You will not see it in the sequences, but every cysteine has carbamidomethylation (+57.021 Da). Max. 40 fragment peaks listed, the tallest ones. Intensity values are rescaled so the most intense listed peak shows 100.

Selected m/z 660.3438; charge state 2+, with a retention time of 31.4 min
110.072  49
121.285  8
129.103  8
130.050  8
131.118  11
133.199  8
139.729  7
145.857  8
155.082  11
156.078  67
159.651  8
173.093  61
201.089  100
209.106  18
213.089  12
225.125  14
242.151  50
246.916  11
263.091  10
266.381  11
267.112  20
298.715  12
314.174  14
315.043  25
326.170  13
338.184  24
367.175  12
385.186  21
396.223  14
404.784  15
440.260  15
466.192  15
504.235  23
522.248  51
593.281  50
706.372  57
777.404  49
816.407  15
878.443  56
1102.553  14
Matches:
  AELQTALAHTQH | near certain
Formula: C56H90N18O19 | Calculated mass: 1318.6630 Da | Order not fixed by the main ion series: A1-E2, T10-Q11
Peaks accounted for:
110.072  49 = immonium H
121.285  8 = ?
129.103  8 = ?
130.050  8 = ?
131.118  11 = ?
133.199  8 = ?
139.729  7 = ?
145.857  8 = ?
155.082  11 = ?
156.078  67 = y1+
159.651  8 = ?
173.093  61 = a2+
201.089  100 = b2+
209.106  18 = int. AH
213.089  12 = ?
225.125  14 = ?
242.151  50 = int. LQ
246.916  11 = ?
263.091  10 = ?
266.381  11 = ?
267.112  20 = y2-NH3+
298.715  12 = ?
314.174  14 = b3+
315.043  25 = ?
326.170  13 = ?
338.184  24 = ?
367.175  12 = y3-H2O+
385.186  21 = y3+
396.223  14 = ?
404.784  15 = ?
440.260  15 = ?
466.192  15 = ?
504.235  23 = y4-H2O+
522.248  51 = y4+
593.281  50 = y5+
706.372  57 = y6+
777.404  49 = y7+
816.407  15 = ?
878.443  56 = y8+
1102.553  14 = y10-NH3+

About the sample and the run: The sample was obtained from Homo sapiens. The technique used to fragment the peptides was HCD.